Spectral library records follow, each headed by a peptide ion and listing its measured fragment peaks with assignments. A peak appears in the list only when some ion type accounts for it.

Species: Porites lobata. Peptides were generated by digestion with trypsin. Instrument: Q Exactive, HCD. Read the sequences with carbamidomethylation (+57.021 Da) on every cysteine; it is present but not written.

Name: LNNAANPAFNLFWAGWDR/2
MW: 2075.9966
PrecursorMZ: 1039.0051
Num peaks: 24
159.0914 5 W immonium
169.0970 6 internal PA
175.1190 17 y1
212.1033 14 internal NP
228.1345 22 b2
229.0940 5 internal NN
257.1248 7 internal NAA
290.1462 7 y2
342.1776 8 b3
371.1664 12 internal NNAA
413.2133 7 b4
484.2532 6 b5
533.2474 8 y4
581.2669 16 b6-NH3
598.2938 8 b6
604.2826 24 y5
790.3592 24 y6
937.4283 15 y7
1050.5103 5 y8
1164.5582 19 y9
1311.6317 15 y10
1479.7158 100 y12
1593.7585 26 y13
1664.7968 21 y14
Confidence in the match: very strong

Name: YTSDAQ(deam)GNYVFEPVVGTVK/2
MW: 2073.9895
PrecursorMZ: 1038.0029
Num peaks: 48
147.1128 9 y1
169.1334 4 internal PV-CO
187.0711 5 internal DA
197.1285 5 internal PV
201.0869 8 internal AQ(deam)
237.1233 19 a2
246.1813 6 y2
247.1078 8 b2-H2O
265.1181 18 b2
274.1028 8 internal SDA
286.1032 6 internal TSD-H2O
296.1966 4 internal PVV
304.1142 7 internal TSD
316.1141 4 internal DAQ(deam)
334.1395 9 b3-H2O
347.2289 7 y3
375.1511 13 internal TSDA
386.2399 10 y4-H2O
403.1449 6 internal SDAQ(deam)
404.2504 49 y4
449.1665 7 b4-H2O
467.1779 13 b4
503.3187 32 y5
510.2201 7 a5
520.2039 8 b5-H2O
538.2148 9 b5
649.2459 10 b6-H2O
667.2556 9 b6
681.4286 6 y7-H2O
699.4398 100 y7
810.4693 8 y8-H2O
820.3104 4 b8-H2O
821.2947 11 b8-NH3
828.4819 31 y8
838.3207 9 b8
975.5503 94 y9
983.3723 5 b9-H2O
984.3566 9 b9-NH3
1001.3803 8 b9
1029.4963 5 prec-NH3^2
1074.6191 65 y10
1100.4497 5 b10
1237.6824 37 y11
1351.7262 17 y12
1391.7289 4 y13-NH3
1408.7461 51 y13
1537.7885 21 y14
1608.8225 8 y15
Confidence in the match: very strong

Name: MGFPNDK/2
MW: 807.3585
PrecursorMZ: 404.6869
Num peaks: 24
70.0658 7 P immonium
84.0813 6 K-NH3 immonium
87.0557 4 N immonium
104.0532 100 M immonium
120.0809 92 F immonium
129.1022 9 y1-H2O
130.0864 6 y1-NH3
147.1127 12 y1
161.0743 6 a2
184.1074 1 internal PN-CO
189.0690 17 b2
212.1027 7 internal PN
237.1213 2 y4^2
262.1395 9 y2
310.6551 3 y5^2
327.1295 13 internal PND
336.1375 3 b3
359.1561 3 y3-NH3
376.1830 6 y3
455.2240 4 y4-H2O
456.2077 6 y4-NH3
473.2352 55 y4
620.3027 5 y5
677.3246 13 y6
Confidence in the match: very strong

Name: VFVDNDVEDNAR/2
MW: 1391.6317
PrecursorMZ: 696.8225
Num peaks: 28
120.0809 65 F immonium
175.1188 6 y1
187.1073 3 internal VD-CO
215.1028 5 internal VD
219.1490 100 a2
230.0767 5 internal DN
246.1560 4 y2
247.1438 85 b2
329.1446 4 internal VDN
345.1041 4 internal DND
346.2119 3 b3
360.1985 18 y3
362.1704 4 internal FVD
444.1714 7 internal VDND
461.2393 3 b4
475.2252 12 y4
587.2413 1 y5-NH3
604.2679 27 y5
673.2816 3 b6-NH3
703.3359 27 y6
818.3633 14 y7
915.3849 3 y8-NH3
932.4059 23 y8
1029.4199 3 y9-H2O
1030.4055 7 y9-NH3
1047.4324 49 y9
1129.4767 4 b10-H2O
1146.5011 39 y10
Confidence in the match: very strong